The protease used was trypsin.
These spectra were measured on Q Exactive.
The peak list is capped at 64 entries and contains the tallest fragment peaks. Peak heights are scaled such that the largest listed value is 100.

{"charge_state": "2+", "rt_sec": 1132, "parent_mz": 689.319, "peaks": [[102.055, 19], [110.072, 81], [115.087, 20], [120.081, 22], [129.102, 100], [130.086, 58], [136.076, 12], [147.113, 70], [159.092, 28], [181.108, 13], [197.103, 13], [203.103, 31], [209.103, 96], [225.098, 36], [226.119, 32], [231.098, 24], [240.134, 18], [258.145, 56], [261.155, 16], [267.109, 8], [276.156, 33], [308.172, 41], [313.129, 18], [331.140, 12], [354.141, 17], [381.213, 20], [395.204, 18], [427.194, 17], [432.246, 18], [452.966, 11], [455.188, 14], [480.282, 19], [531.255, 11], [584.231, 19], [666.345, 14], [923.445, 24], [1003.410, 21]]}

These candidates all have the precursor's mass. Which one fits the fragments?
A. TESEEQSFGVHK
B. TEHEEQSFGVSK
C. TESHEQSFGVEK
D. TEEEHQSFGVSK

Candidate C.

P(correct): 0.99
Assignments: y1 = 147.113; y2 = 276.156; y4 = 432.246; y6 = 666.345; y8 = 923.445; b2 = 231.098; b4 = 455.188; b5 = 584.231; b9 = 1003.410; y1-H2O = 129.102; y1-NH3 = 130.086; y2-H2O = 258.145; a2 = 203.103; a4 = 427.194; int(SH-CO) = 197.103; int(SH) = 225.098; int(HE) = 267.109; int(ESH) = 354.141; imm(E) = 102.055; imm(H) = 110.072; imm(F) = 120.081